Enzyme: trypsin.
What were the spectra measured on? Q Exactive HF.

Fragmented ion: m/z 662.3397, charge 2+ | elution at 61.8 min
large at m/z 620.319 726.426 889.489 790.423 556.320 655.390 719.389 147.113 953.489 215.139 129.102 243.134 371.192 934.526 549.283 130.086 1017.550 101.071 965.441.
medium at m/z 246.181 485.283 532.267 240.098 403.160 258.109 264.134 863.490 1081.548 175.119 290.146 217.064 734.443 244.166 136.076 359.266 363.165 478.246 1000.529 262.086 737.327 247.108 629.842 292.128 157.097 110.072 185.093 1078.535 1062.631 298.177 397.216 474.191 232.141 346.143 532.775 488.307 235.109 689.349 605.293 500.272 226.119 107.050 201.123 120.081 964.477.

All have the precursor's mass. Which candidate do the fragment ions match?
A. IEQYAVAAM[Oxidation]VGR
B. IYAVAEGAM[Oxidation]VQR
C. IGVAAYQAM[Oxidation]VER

A - IEQYAVAAM[Oxidation]VGR. Ion matches (b and y): 12 for A, 3 for B and 1 for C.

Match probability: 99%
Peaks accounted for: 101.071 -> imm. Q, 136.076 -> imm. Y, 175.119 -> y(1), 215.139 -> a(2), 232.141 -> y(2), 243.134 -> b(2), 363.165 -> internal-QYA, 371.192 -> b(3), 478.246 -> y(4), 485.283 -> y(5)-CH4SO, 549.283 -> y(5), 556.320 -> y(6)-CH4SO, 605.293 -> b(5), 620.319 -> y(6), 655.390 -> y(7)-CH4SO, 719.389 -> y(7), 726.426 -> y(8)-CH4SO, 790.423 -> y(8), 889.489 -> y(9)-CH4SO, 953.489 -> y(9), 1017.550 -> y(10)-CH4SO, 1081.548 -> y(10)
Probable co-eluting peptide: M[Oxidation]NKAEFVELVK [z=2] - 147.113 -> y(1), 246.181 -> y(2), 262.086 -> b(2), 359.266 -> y(3), 488.307 -> y(4), 734.443 -> y(6), 737.327 -> b(6), 863.490 -> y(7), 934.526 -> y(8), 965.441 -> b(8)